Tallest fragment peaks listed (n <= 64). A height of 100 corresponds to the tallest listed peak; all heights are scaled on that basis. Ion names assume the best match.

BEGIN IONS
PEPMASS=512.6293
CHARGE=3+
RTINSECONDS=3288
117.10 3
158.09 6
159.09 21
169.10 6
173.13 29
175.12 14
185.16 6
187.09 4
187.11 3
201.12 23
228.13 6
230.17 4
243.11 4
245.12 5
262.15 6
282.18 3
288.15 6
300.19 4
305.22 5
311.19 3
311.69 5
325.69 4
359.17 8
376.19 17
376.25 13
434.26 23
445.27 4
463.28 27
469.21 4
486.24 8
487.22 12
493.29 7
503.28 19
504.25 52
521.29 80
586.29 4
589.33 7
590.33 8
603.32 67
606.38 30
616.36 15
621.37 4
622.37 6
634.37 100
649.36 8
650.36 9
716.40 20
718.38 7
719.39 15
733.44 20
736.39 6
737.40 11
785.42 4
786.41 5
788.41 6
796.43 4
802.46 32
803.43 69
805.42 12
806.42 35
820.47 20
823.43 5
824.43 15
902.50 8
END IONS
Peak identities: 175.12 -> y1 | 262.15 -> y2 | 376.19 -> y3 | 504.25 -> y4 | 603.32 -> y5 | 716.40 -> y6 | 803.43 -> y7 | 902.50 -> y8 | 434.26 -> b1 | 521.29 -> b2 | 634.37 -> b3 | 733.44 -> b4 | 820.47 -> b5 | 158.09 -> y1-NH3 | 245.12 -> y2-NH3 | 359.17 -> y3-NH3 | 486.24 -> y4-H2O | 487.22 -> y4-NH3 | 586.29 -> y5-NH3 | 785.42 -> y7-H2O | 786.41 -> y7-NH3 | 503.28 -> b2-H2O | 616.36 -> b3-H2O | 802.46 -> b5-H2O | 493.29 -> a2 | 606.38 -> a3 | 169.10 -> int VS-H2O | 173.13 -> int SL-CO | 187.11 -> int VS | 201.12 -> int SL | 228.13 -> int VQ | 243.11 -> int QN | 282.18 -> int SLV-H2O | 300.19 -> int SLV | 305.22 -> whole tag
Call: (+304.21)-ESLVSLVQNSR
Probability: 0.99
Runners-up: nothing close
PTMs: a TMTpro tag on the N-terminus; Formula: C59[13C]7H115N17[15N]2O22; Matched intensity: 74%; Observed mass: 1534.866 Da

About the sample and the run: Origin (species): Homo sapiens. Experimental condition: material: cells. Peptides were generated by digestion with trypsin. MS/MS fragmentation: HCD.